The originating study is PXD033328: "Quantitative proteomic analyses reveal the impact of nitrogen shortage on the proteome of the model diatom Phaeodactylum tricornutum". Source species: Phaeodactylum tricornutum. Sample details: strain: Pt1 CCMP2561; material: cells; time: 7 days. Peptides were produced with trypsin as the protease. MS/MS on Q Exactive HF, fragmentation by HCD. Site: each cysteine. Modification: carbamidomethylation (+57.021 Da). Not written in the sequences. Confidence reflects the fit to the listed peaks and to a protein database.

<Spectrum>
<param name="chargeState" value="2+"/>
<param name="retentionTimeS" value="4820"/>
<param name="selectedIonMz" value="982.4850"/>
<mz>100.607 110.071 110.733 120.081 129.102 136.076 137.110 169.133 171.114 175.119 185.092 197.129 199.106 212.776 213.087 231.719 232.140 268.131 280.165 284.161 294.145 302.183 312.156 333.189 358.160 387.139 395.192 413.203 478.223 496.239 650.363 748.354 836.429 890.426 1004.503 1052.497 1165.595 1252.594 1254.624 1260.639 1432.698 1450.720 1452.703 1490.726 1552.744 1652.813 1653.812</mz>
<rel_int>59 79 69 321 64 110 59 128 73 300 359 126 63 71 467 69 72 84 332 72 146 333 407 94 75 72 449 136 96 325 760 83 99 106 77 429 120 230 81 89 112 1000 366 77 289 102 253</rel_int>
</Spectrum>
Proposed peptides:
#1 DPVTTPTSLSEADGLFASR | 99%
Mods: none
Theoretical neutral mass: 1962.9535 Da
From protein: Peptidase S59 domain-containing protein (PTTT1_LOCUS11406, A0A8J9T8E7)
Protein's organism: Phaeodactylum tricornutum
Residues the ladder does not order: D1-P2, P6-S8, S10-E11, A12-D13, G14-F16, A17-S18
Peaks accounted for: 175.119: y1, 333.189: y3, 650.363: y6, 836.429: y8, 1052.497: y10, 1165.595: y11, 1450.720: y14, 1652.813: y16, 213.087: b2, 312.156: b3, 413.203: b4, 1432.698: y14-H2O, 294.145: b3-H2O, 395.192: b4-H2O, 496.239: b5-H2O, 185.092: a2, 284.161: a3, 169.133: internal PV-CO, 171.114: internal GL, 197.129: internal PV, 199.106: internal TP, 120.081: immonium F